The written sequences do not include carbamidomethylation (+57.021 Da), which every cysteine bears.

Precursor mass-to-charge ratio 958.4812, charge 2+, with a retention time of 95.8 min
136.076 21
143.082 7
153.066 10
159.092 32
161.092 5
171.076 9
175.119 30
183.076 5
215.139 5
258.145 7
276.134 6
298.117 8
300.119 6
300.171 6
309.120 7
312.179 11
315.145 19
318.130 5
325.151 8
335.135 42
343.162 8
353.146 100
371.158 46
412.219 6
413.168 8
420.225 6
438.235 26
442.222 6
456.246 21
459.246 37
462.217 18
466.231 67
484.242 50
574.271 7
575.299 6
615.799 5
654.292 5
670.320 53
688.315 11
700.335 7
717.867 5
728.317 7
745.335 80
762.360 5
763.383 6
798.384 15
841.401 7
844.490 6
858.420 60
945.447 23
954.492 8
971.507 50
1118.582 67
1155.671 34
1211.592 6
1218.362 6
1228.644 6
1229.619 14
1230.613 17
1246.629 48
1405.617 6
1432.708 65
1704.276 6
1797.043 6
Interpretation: [-17.0265]-QASTIWQFLLGNDFHR
Match confidence: 99%
PTMs: cyclisation to pyroglutamate on the N-terminus | Calculated monoisotopic mass: 1914.9377 Da | Explained intensity: 79% | Cleavages seen: 13 of 15 | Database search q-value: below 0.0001 | Neutral mass: 1914.948 Da | Stretches of unproven order: Q1-A2, S3-T4
Identified fragments:
136.076 21 unassigned
143.082 7 unassigned
153.066 10 unassigned
159.092 32 immonium W
161.092 5 unassigned
171.076 9 unassigned
175.119 30 y1
183.076 5 b2
215.139 5 int. TI
258.145 7 unassigned
276.134 6 int. QF
298.117 8 unassigned
300.119 6 unassigned
300.171 6 int. IW
309.120 7 unassigned
312.179 11 y2
315.145 19 int. WQ
318.130 5 unassigned
325.151 8 unassigned
335.135 42 unassigned
343.162 8 a4
353.146 100 b4-H2O
371.158 46 b4
412.219 6 unassigned
413.168 8 unassigned
420.225 6 unassigned
438.235 26 unassigned
442.222 6 y3-NH3
456.246 21 a5
459.246 37 y3
462.217 18 int. WQF
466.231 67 b5-H2O
484.242 50 b5
574.271 7 y4
575.299 6 int. IWQF
615.799 5 unassigned
654.292 5 unassigned
670.320 53 b6
688.315 11 y5
700.335 7 unassigned
717.867 5 unassigned
728.317 7 y6-NH3
745.335 80 y6
762.360 5 unassigned
763.383 6 unassigned
798.384 15 b7
841.401 7 y7-NH3
844.490 6 unassigned
858.420 60 y7
945.447 23 b8
954.492 8 y8-NH3
971.507 50 y8
1118.582 67 y9
1155.671 34 unassigned
1211.592 6 b11-NH3
1218.362 6 unassigned
1228.644 6 b11
1229.619 14 y10-NH3
1230.613 17 y10-NH3 M+1
1246.629 48 y10
1405.617 6 unassigned
1432.708 65 y11
1704.276 6 unassigned
1797.043 6 unassigned

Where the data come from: For digestion, trypsin was used. Peptides were fragmented with HCD.